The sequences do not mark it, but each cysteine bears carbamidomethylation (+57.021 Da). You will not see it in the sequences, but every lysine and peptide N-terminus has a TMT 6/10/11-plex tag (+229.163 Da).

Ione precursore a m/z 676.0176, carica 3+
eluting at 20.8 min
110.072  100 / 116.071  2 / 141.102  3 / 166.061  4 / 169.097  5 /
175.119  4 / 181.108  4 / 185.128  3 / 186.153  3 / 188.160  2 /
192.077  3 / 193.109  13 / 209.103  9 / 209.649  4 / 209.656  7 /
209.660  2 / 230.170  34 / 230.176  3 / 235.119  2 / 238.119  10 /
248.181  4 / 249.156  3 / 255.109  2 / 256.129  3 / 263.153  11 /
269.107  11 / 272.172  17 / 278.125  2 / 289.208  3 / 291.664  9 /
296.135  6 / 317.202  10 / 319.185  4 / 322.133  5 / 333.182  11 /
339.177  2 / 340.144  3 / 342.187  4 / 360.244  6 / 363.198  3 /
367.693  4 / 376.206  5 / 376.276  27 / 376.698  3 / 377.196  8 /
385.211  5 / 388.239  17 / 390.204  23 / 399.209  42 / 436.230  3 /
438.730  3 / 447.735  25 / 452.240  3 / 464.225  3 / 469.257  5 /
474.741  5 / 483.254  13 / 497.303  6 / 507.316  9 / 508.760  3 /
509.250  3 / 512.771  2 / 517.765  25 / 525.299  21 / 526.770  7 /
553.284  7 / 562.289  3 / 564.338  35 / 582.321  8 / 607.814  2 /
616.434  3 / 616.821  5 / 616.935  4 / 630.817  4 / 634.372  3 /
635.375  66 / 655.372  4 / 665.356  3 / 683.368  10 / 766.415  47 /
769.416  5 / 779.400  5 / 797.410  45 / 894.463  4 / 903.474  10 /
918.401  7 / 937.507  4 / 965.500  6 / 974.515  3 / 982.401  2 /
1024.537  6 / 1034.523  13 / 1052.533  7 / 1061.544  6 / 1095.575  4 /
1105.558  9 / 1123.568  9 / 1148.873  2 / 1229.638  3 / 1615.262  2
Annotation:
m/z 376.276: y1 +K
m/z 507.316: y2 +M
m/z 564.338: y3 +G
m/z 635.375: y4 +A
m/z 766.415: y5 +M
m/z 903.474: y6 +H
m/z 452.240: y6^2+
m/z 974.515: y7 +A
m/z 1061.544: y8 +S
m/z 1229.638: y10 +PA
m/z 317.202: b1 +S
m/z 388.239: b2 +A
m/z 525.299: b3 +H
m/z 263.153: b3^2+
m/z 582.321: b4 +G
m/z 291.664: b4^2+
m/z 683.368: b5 +T
m/z 342.187: b5^2+
m/z 797.410: b6 +N
m/z 399.209: b6^2+
m/z 894.463: b7 +P
m/z 447.735: b7^2+
m/z 965.500: b8 +A
m/z 483.254: b8^2+
m/z 1052.533: b9 +S
m/z 526.770: b9^2+
m/z 1123.568: b10 +A
m/z 562.289: b10^2+
m/z 630.817: b11^2+ +H
m/z 665.356: b5-H2O
m/z 333.182: b5-H2O^2+
m/z 779.400: b6-H2O
m/z 390.204: b6-H2O^2+
m/z 438.730: b7-H2O^2+
m/z 474.741: b8-NH3^2+
m/z 1034.523: b9-H2O
m/z 517.765: b9-H2O^2+
m/z 1105.558: b10-H2O
m/z 553.284: b10-H2O^2+
m/z 289.208: a1
m/z 360.244: a2
m/z 497.303: a3
m/z 655.372: a5
m/z 769.416: a6
m/z 937.507: a8
m/z 1024.537: a9
m/z 1095.575: a10
m/z 141.102: internal-PA-CO
m/z 169.097: internal-PA
m/z 181.108: internal-AH-CO
m/z 209.103: internal-AH
m/z 238.119: internal-PAS-H2O
m/z 256.129: internal-PAS
m/z 269.107: internal-HM
m/z 278.125: internal-HGT-H2O
m/z 296.135: internal-HGT
m/z 340.144: internal-AHM
m/z 464.225: internal-PASAH
m/z 110.072: H immonium
m/z 230.170: intact tag
First choice: SAHGTNPASAHMAGMK, 0.99
Error: +1.0 ppm
Share of listed intensity explained: 83%
Bond coverage: 15 of 15
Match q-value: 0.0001
Observed mass: 2025.031 Da

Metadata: Organism(s): Homo sapiens. Methanol/chloroform precipitation, urea lysis, LysC/trypsin digestion, C18 SepPak desalting, TMT labelling, pooling, high-pH reversed-phase fractionation (8 fractions); Q Exactive HF. Conditions of this sample: run type: fraction series; material: cells; fraction: 8. For digestion, trypsin was used. Instrument used: Q Exactive HF. Fragmentation used: HCD.